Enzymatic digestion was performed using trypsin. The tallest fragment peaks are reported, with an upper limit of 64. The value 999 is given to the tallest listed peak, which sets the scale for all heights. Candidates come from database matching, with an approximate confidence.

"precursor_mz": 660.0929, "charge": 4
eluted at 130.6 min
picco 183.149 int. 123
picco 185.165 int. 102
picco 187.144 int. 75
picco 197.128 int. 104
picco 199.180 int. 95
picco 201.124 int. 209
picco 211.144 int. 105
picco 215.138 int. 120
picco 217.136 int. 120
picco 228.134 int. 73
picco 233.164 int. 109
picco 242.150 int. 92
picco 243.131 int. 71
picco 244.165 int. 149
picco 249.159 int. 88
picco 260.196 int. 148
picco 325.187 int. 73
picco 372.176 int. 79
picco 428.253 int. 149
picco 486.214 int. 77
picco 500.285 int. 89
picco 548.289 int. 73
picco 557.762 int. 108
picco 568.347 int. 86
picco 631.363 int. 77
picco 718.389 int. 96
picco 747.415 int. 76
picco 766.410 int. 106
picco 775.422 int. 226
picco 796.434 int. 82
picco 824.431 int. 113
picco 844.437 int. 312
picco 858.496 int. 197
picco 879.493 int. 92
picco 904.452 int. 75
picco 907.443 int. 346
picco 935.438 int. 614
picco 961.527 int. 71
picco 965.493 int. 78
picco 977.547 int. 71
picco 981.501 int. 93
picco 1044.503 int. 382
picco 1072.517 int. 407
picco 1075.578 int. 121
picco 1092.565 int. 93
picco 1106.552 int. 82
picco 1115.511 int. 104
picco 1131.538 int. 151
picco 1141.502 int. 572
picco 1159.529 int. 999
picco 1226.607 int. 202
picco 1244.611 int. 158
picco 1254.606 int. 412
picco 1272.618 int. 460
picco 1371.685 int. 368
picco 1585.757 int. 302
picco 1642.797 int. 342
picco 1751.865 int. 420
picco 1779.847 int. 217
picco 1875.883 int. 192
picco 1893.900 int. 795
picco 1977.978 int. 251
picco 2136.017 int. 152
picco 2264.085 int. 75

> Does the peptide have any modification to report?
Yes: carbamidomethylation on C8.

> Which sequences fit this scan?
LRTEAFGC(cam)HSIVVDGHNIEELLK
Assignment confidence: 0.99

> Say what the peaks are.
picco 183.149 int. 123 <?>
picco 185.165 int. 102 <?>
picco 187.144 int. 75 <y3(2+)>
picco 197.128 int. 104 <?>
picco 199.180 int. 95 <?>
picco 201.124 int. 209 <SI internal>
picco 211.144 int. 105 <?>
picco 215.138 int. 120 <IE-28 internal>
picco 217.136 int. 120 <?>
picco 228.134 int. 73 <NI internal>
picco 233.164 int. 109 <?>
picco 242.150 int. 92 <?>
picco 243.131 int. 71 <IE internal>
picco 244.165 int. 149 <?>
picco 249.159 int. 88 <?>
picco 260.196 int. 148 <y2>
picco 325.187 int. 73 <?>
picco 372.176 int. 79 <IEE internal>
picco 428.253 int. 149 <?>
picco 486.214 int. 77 <?>
picco 500.285 int. 89 <b4>
picco 548.289 int. 73 <?>
picco 557.762 int. 108 <?>
picco 568.347 int. 86 <?>
picco 631.363 int. 77 <y5>
picco 718.389 int. 96 <b6>
picco 747.415 int. 76 <a7>
picco 766.410 int. 106 <?>
picco 775.422 int. 226 <b7>
picco 796.434 int. 82 <?>
picco 824.431 int. 113 <?>
picco 844.437 int. 312 <?>
picco 858.496 int. 197 <y7>
picco 879.493 int. 92 <?>
picco 904.452 int. 75 <?>
picco 907.443 int. 346 <a8>
picco 935.438 int. 614 <b8>
picco 961.527 int. 71 <?>
picco 965.493 int. 78 <?>
picco 977.547 int. 71 <y8-18>
picco 981.501 int. 93 <?>
picco 1044.503 int. 382 <a9>
picco 1072.517 int. 407 <b9>
picco 1075.578 int. 121 <?>
picco 1092.565 int. 93 <?>
picco 1106.552 int. 82 <?>
picco 1115.511 int. 104 <?>
picco 1131.538 int. 151 <a10>
picco 1141.502 int. 572 <b10-18>
picco 1159.529 int. 999 <b10>
picco 1226.607 int. 202 <?>
picco 1244.611 int. 158 <a11>
picco 1254.606 int. 412 <b11-18>
picco 1272.618 int. 460 <b11>
picco 1371.685 int. 368 <b12>
picco 1585.757 int. 302 <b14>
picco 1642.797 int. 342 <b15>
picco 1751.865 int. 420 <a16>
picco 1779.847 int. 217 <b16>
picco 1875.883 int. 192 <b17-18>
picco 1893.900 int. 795 <b17>
picco 1977.978 int. 251 <?>
picco 2136.017 int. 152 <b19>
picco 2264.085 int. 75 <?>

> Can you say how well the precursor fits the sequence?
Referenced to the computed m/z of 660.0918, the error is +1.7 ppm.

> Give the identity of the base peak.
m/z: 1159.529 | Ion: b10 | Description: the first 10 residues (LRTEAFGCHS), charge 1+